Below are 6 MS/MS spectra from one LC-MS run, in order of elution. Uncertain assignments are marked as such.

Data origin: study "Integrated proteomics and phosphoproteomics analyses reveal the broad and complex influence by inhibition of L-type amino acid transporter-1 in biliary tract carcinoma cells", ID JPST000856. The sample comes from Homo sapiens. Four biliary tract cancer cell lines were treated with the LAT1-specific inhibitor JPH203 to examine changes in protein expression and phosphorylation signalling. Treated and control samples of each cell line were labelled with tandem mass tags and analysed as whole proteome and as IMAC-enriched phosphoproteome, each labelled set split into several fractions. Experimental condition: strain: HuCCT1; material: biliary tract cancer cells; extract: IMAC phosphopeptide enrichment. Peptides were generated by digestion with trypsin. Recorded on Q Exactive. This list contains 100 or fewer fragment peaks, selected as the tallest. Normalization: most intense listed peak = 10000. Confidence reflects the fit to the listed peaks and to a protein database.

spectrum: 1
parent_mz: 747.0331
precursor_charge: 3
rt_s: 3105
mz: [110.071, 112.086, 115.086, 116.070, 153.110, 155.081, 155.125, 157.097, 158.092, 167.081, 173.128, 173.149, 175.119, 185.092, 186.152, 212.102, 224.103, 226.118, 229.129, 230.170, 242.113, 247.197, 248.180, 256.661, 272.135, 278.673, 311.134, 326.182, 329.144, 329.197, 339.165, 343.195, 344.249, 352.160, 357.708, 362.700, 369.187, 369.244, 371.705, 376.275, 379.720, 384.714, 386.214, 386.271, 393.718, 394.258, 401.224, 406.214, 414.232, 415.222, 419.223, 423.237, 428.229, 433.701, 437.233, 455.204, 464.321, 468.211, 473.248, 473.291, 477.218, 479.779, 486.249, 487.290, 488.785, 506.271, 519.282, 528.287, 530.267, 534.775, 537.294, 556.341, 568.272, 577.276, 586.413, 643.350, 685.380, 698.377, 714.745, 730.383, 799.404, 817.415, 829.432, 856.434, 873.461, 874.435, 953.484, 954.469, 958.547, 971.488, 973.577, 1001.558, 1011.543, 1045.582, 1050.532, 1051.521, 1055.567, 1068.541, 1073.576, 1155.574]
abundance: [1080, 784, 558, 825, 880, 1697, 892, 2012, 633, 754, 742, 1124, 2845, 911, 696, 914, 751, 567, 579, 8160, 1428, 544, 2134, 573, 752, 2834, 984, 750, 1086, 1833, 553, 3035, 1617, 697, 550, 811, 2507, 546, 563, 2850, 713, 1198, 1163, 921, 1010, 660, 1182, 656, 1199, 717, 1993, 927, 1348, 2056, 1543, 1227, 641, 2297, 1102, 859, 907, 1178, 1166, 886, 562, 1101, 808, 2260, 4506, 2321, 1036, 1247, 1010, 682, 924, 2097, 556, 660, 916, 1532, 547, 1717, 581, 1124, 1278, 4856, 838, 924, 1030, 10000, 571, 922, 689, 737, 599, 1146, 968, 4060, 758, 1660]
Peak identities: 112.086 is immonium R-NH3, 155.081 is int PG, 157.097 is int SP-CO, 158.092 is y1-NH3, 167.081 is int SP-H2O, 175.119 is y1, 185.092 is int SP, 212.102 is int PN, 224.103 is int PGS-H2O, 230.170 is cleaved tag, 242.113 is int PGS, 272.135 is y2-NH3, 278.673 is b3-H3PO4²⁺, 329.144 is int PGSS, 339.165 is int SPPG, 343.195 is b4-H3PO4²⁺, 369.187 is y3-NH3, 386.214 is y3, 386.271 is b1, 393.718 is b5-H3PO4²⁺, 433.701 is b5-H2O²⁺, 437.233 is b6-H3PO4²⁺, 473.248 is y4, 477.218 is b6-H2O²⁺, 486.249 is y10²⁺, 530.267 is y5, 534.775 is y11²⁺, 537.294 is b8-H3PO4²⁺, 556.341 is b3-H3PO4, 577.276 is b8-H2O²⁺, 643.350 is y6, 685.380 is b4-H3PO4, 730.383 is y7, 799.404 is y8-H2O, 817.415 is y8, 873.461 is b6-H3PO4, 874.435 is y9, 953.484 is y10-H2O, 954.469 is y10-NH3, 971.488 is y10, 1050.532 is y11-H2O, 1051.521 is y11-NH3, 1068.541 is y11, 1073.576 is b8-H3PO4, 1155.574 is y12
Top candidate: (+229.16)-RTS(+79.97)ETSISPPGSSIGSPNR - 0.80; or (+229.16)-RT(+79.97)SETSISPPGSSIGSPNR - 0.20
Protein match: Actin-binding LIM protein 3 (ABLIM3, O94929) | Measured neutral mass: 2238.077 Da

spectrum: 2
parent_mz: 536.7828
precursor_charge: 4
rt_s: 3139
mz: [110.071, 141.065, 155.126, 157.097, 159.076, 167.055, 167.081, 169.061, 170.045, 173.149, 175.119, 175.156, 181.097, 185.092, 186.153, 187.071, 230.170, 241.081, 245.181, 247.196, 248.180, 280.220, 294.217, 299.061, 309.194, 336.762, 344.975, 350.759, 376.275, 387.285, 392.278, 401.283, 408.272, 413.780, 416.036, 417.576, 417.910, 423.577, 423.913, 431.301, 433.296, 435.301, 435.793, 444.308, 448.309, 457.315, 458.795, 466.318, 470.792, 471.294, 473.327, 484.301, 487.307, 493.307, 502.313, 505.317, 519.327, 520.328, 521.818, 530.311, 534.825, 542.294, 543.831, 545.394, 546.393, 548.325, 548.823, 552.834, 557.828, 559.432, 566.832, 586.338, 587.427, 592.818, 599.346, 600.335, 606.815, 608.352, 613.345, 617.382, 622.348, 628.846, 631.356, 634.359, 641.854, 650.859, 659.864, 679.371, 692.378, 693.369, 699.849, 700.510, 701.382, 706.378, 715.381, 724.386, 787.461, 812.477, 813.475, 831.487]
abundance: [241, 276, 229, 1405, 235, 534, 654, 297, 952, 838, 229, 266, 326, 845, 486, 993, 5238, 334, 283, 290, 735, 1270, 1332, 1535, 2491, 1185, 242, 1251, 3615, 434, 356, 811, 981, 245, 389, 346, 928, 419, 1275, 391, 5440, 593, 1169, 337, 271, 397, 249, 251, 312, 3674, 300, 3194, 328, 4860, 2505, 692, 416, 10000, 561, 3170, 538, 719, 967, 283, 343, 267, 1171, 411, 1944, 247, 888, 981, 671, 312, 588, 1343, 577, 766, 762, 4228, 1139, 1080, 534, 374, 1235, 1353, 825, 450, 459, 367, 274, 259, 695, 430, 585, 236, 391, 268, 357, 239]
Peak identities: 157.097 is int PS-CO, 159.076 is int EG-CO, 167.081 is int PS-H2O, 169.061 is int EG-H2O, 185.092 is int PS, 187.071 is int EG, 230.170 is cleaved tag, 294.217 is b1²⁺, 309.194 is y4²⁺, 350.759 is b2²⁺, 376.275 is y1, 392.278 is b3-H2O²⁺, 401.283 is b3²⁺, 433.296 is y2, 435.793 is b4-H3PO4²⁺, 493.307 is b5-H3PO4²⁺, 502.313 is y3-H2O, 520.328 is y3, 542.294 is b5²⁺, 557.828 is b6-H3PO4²⁺, 559.432 is a1, 587.427 is b1, 606.815 is b6²⁺, 617.382 is y4, 622.348 is b7-H3PO4²⁺, 650.859 is b8-H3PO4²⁺, 699.849 is b8²⁺, 700.510 is b2, 715.381 is b9-H3PO4²⁺
Top candidate: (+229.16)-K(+229.16)LTS(+79.97)DEEGEPSGK(+229.16) - 0.65; or (+229.16)-K(+229.16)LT(+79.97)SDEEGEPSGK(+229.16) - 0.35
Protein match: RNA polymerase-associated protein LEO1 (LEO1, Q8WVC0) | Measured neutral mass: 2143.102 Da

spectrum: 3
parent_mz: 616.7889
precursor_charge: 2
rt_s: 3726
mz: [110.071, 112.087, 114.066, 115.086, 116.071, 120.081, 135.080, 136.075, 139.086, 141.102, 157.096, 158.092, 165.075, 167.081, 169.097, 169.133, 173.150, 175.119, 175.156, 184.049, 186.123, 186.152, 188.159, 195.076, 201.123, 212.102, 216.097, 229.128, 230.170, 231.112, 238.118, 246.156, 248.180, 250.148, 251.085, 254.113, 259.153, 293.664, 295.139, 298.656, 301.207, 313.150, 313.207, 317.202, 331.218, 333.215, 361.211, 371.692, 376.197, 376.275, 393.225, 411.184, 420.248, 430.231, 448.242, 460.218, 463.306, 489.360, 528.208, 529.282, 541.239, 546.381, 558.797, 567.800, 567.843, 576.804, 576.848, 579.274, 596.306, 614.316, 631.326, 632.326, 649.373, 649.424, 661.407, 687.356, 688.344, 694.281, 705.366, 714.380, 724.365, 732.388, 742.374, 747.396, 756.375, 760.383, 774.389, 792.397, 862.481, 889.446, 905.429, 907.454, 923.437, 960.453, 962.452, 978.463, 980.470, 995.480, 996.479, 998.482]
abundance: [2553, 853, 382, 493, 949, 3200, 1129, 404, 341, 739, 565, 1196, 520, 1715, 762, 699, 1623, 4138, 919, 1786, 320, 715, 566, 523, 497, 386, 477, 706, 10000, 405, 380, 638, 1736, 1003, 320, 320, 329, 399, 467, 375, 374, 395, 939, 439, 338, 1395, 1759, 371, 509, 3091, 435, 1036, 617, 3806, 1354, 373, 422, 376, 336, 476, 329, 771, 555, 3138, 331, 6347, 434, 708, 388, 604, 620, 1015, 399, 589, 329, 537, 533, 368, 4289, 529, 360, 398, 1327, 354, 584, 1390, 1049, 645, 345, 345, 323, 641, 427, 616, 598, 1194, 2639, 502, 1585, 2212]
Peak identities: 112.087 is immonium R-NH3, 120.081 is immonium F, 158.092 is y1-NH3, 175.119 is y1, 229.128 is y2-NH3, 230.170 is cleaved tag, 246.156 is y2, 295.139 is int PSQ-H2O, 313.150 is int PSQ, 333.215 is a1, 361.211 is b1, 376.197 is y3-NH3, 393.225 is y3, 430.231 is b2-H3PO4, 460.218 is int PSQF, 528.208 is b2, 567.800 is prec-H3PO4²⁺, 614.316 is b4-H3PO4, 687.356 is y6-H2O, 688.344 is y6-NH3, 694.281 is b4-H2O, 705.366 is y6, 742.374 is b5-H3PO4, 774.389 is y7-H3PO4, 889.446 is b6-H3PO4
Top candidate: (+229.16)-MS(+79.97)PSQFAR - 0.99
PTMs: a TMT 6/10/11-plex tag on the N-terminus and phosphorylation on S2 | Share of listed intensity explained: 40% | Cleavages seen: 5 of 7 | Protein match: Protein PAT1 homolog 1 (PATL1, Q86TB9) | Measured neutral mass: 1231.563 Da

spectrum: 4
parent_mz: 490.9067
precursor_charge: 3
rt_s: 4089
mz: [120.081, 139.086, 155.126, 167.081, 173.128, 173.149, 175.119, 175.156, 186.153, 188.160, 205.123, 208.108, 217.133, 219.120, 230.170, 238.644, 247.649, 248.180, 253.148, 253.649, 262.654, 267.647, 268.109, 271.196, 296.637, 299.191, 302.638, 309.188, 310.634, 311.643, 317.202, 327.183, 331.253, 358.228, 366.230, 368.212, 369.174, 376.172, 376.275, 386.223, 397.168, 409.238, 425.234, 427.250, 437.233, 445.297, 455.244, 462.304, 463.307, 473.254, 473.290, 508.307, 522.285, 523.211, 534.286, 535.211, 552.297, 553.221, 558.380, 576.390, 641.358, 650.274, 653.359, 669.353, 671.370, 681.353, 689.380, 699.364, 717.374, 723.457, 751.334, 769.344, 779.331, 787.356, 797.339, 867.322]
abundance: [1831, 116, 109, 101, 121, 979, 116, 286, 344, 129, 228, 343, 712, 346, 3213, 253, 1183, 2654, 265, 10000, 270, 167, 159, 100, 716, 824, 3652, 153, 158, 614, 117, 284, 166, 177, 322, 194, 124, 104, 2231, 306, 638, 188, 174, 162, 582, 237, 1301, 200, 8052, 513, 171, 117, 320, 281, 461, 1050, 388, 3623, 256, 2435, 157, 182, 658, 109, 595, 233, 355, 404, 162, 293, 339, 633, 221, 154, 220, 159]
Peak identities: 120.081 is immonium F, 230.170 is cleaved tag, 369.174 is a1, 376.275 is y1, 386.223 is b2-H3PO4, 397.168 is b1, 445.297 is y2-H2O, 463.307 is y2, 553.221 is b3-H3PO4, 558.380 is y3-H2O, 576.390 is y3, 650.274 is b4-H3PO4, 723.457 is y4, 797.339 is b5-H3PO4
Top candidate: (+229.16)-S(+79.97)SS(+79.97)PFLSK(+229.16) - 0.50; or (+229.16)-SS(+79.97)S(+79.97)PFLSK(+229.16) - 0.45
Protein match: Cyclin-dependent kinase 12 (CDK12, Q9NYV4) | Measured neutral mass: 1469.698 Da

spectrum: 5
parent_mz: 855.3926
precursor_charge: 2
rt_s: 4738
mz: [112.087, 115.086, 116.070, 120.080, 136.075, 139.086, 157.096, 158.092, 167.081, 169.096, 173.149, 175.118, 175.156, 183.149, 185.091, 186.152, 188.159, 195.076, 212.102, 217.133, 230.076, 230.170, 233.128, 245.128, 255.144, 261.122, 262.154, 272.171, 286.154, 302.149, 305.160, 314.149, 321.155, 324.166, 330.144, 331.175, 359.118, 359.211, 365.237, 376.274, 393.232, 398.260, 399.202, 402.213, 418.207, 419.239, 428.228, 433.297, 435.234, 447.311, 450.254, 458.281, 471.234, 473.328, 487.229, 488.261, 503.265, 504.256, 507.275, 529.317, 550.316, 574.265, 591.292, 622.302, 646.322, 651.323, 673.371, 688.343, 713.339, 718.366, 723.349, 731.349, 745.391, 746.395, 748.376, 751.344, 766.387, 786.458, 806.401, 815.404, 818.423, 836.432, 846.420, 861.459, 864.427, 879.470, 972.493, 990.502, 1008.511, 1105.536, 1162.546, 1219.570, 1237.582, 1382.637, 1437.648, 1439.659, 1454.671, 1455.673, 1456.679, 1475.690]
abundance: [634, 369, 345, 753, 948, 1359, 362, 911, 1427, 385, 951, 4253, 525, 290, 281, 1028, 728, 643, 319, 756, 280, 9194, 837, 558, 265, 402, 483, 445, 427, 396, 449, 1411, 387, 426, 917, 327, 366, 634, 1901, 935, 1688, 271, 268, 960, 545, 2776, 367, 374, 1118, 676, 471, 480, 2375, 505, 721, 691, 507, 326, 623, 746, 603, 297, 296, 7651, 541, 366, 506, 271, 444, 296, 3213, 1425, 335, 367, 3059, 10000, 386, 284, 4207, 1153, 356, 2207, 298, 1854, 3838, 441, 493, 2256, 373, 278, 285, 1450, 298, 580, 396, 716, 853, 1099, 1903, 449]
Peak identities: 112.087 is immonium R-NH3, 120.080 is immonium F, 136.075 is immonium Y, 158.092 is y1-NH3, 175.118 is y1, 217.133 is int PF-CO, 230.076 is int GGD, 230.170 is cleaved tag, 233.128 is int PY-CO, 245.128 is int PF, 261.122 is int PY, 305.160 is y2-NH3, 359.118 is int GGDE, 365.237 is a1, 393.232 is b1, 402.213 is y3-NH3, 419.239 is y3, 450.254 is b2, 488.261 is y4-H3PO4, 507.275 is b3, 622.302 is b4, 651.323 is y5-H3PO4, 723.349 is a5, 748.376 is y6-H3PO4, 751.344 is b5, 806.401 is prec-H3PO4²⁺, 836.432 is a6, 846.420 is b6-H2O, 861.459 is y7-H3PO4, 864.427 is b6, 990.502 is y8-H3PO4, 1105.536 is y9-H3PO4, 1162.546 is y10-H3PO4, 1219.570 is y11-H3PO4
Top candidate: (+229.16)-YGGDEIPYS(+79.97)PFR - 0.60; or (+229.16)-YGGDEIPFS(+79.97)PYR - 0.40
Measured neutral mass: 1708.771 Da

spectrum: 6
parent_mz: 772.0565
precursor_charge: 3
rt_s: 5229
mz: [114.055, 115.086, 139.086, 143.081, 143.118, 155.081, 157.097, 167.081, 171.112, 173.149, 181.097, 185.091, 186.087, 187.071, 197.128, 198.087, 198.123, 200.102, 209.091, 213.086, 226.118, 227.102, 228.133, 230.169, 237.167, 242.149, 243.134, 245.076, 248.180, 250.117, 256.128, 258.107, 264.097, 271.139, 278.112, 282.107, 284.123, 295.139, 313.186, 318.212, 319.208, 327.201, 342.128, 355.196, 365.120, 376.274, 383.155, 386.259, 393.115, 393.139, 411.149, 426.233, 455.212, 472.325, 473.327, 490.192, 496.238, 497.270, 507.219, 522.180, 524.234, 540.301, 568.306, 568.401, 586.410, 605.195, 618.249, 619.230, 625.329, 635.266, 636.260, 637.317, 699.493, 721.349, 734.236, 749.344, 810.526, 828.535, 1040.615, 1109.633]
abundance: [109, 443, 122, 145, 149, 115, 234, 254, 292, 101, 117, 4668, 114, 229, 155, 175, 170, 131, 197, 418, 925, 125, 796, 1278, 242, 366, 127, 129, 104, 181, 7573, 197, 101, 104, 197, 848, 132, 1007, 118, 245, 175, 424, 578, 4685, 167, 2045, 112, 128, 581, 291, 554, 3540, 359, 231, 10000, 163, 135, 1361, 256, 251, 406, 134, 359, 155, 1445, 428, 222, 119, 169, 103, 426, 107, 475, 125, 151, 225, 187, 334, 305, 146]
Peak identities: 114.055 is b1, 115.086 is int AA-CO, 143.081 is int AA, 143.118 is int AV-CO, 157.097 is a2, 167.081 is b2-H2O, 171.112 is int AV, 185.091 is b2, 186.087 is int GAG, 187.071 is int GE, 198.123 is int PQ-CO, 200.102 is int AAG, 209.091 is int EP-H2O, 213.086 is int PD, 226.118 is int PQ, 227.102 is int EP, 228.133 is a3, 230.169 is cleaved tag, 237.167 is y2²⁺, 242.149 is int AAV, 243.134 is int EL, 245.076 is int DE, 256.128 is b3, 258.107 is int AGE, 271.139 is int AAAG, 284.123 is int GEP, 313.186 is int AAVA, 327.201 is a4, 342.128 is int PDE, 355.196 is b4, 376.274 is y1, 393.115 is int PQS(+79.97), 426.233 is b5, 455.212 is int PDEL, 473.327 is y2, 497.270 is b6, 568.306 is b7, 568.401 is y3-H2O, 586.410 is y3, 605.195 is int PQS(+79.97)PD, 625.329 is b8, 699.493 is y4, 734.236 is int PQS(+79.97)PDE, 810.526 is y5-H2O, 828.535 is y5, 1040.615 is y7, 1109.633 is y8-H3PO4
Top candidate: (+42.01)-AAAVAAAGAGEPQS(+79.97)PDELLPK(+229.16) - 0.99
PTMs: acetylation on the N-terminus, phosphorylation on S14 and a TMT 6/10/11-plex tag on K21 | Share of listed intensity explained: 86% | Cleavages seen: 14 of 20 | Protein match: Mitochondrial import receptor subunit TOM22 homolog (TOMM22, Q9NS69) | Measured neutral mass: 2313.148 Da